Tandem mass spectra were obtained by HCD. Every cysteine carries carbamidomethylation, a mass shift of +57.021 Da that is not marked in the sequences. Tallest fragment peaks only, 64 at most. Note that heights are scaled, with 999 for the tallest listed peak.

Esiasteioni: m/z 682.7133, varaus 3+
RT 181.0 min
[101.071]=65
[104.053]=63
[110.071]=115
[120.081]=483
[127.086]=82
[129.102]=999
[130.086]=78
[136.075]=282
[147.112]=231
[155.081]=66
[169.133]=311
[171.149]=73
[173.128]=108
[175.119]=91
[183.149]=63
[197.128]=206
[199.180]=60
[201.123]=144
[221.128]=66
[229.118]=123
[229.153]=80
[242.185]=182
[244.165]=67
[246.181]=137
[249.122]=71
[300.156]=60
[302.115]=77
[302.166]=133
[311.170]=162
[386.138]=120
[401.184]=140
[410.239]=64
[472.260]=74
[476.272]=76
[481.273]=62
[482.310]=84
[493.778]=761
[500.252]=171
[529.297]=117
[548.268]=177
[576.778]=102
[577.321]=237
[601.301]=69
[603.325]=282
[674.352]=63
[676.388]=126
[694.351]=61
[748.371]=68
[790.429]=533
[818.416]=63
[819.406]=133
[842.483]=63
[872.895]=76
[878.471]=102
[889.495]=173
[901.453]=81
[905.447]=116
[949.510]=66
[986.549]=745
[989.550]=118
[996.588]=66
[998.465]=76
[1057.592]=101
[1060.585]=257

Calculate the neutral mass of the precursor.
From (m/z − 1.00728) × 3 we get 2045.118 Da.

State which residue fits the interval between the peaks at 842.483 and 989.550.
The residue matching the gap of 147.067 is phenylalanine (F), residue mass 147.068.

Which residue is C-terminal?
Lysine (K)

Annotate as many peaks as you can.
129.102 y1-H2O | 493.778 y9++ | 986.549 y9 | 790.429 y7 | 120.081 Imm-F | 169.133 int(PV-CO) | 1060.585 b10 | 577.321 y5 | 147.112 y1 | 197.128 int(PV) | 242.185 b2 | 889.495 y8 | 500.252 int(PGM(+15.99)VV) | 311.170 int(PVN) | 201.123 int(VT) | 401.184 int(PGM(+15.99)V) | 246.181 y2 | 676.388 y6 | 229.118 int(EV) | 989.550 b9 | 529.297 y10++ | 173.128 int(VT-CO) | 1057.592 y10 | 127.086 int(PG-CO) | 229.153 y2-NH3 | 130.086 y1-NH3 | 302.115 int(PGM(+15.99)) | 476.272 y4 | 249.122 int(TF) | 601.301 int(PGM(+15.99)VVT) | 221.128 int(TF-CO) | 155.081 int(PG) | 996.588 b10-CH4SO | 410.239 int(PVNV) | 842.483 b8 | 104.053 Imm-M

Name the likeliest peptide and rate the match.
LKPGM(+15.99)VVTFAPVNVTTEVK, probability 99%

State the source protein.
Elongation factor 1-alpha 1 (EEF1A1, P68104), residues 272 to 290; number of other genes with the same peptide: 1.

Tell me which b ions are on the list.
b2, b8, b9 and b10.

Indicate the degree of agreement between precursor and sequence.
That is an error of -2.5 ppm, since the calculated m/z is 682.7150.

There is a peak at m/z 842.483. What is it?
m/z: 842.483 | Ion: b8 | Description: the first 8 residues (LKPGMVVT), charge 1+